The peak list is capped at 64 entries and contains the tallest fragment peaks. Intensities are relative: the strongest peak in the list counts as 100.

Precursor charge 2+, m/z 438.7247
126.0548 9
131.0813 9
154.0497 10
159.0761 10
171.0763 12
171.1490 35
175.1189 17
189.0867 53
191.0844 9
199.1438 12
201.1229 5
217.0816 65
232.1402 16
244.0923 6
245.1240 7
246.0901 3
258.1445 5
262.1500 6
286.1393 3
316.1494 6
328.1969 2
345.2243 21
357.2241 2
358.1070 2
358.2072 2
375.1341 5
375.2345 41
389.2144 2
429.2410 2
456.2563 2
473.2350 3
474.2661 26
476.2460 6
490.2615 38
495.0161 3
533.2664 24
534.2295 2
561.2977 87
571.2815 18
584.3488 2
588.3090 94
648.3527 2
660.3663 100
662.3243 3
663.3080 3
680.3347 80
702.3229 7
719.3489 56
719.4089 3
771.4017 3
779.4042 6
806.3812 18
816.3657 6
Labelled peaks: 175.1189 -> y1 +R; 262.1500 -> y2 +S; 375.2345 -> y3 +L; 490.2615 -> y4 +D; 561.2977 -> y5 +A; 660.3663 -> y6 +V; 217.0816 -> b2 +SE; 316.1494 -> b3 +V; 702.3229 -> b7; 245.1240 -> y2-NH3; 357.2241 -> y3-H2O; 358.2072 -> y3-NH3; 473.2350 -> y4-NH3; 771.4017 -> y7-H2O; 189.0867 -> a2; 201.1229 -> int. LS; 286.1393 -> int. VAD
Best hit: SEVADLSR
Certainty: very high
Lower-ranked matches: nothing close
PTMs: none | Theoretical neutral mass: 875.4349 Da | Mass error: -0.0 ppm | Bonds covered: 6 of 7 | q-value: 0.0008 | Source protein: Homing endonuclease (SS50377_10548, V6LXG4) | Position in protein: 337-344 | Residues the ladder does not order: S1-E2

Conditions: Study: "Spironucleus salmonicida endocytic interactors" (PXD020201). The material is from Spironucleus salmonicida. Experimental condition: extract: native anti-HA co-immunoprecipitation eluate. For digestion, trypsin was used. Which instrument? Orbitrap Fusion Lumos.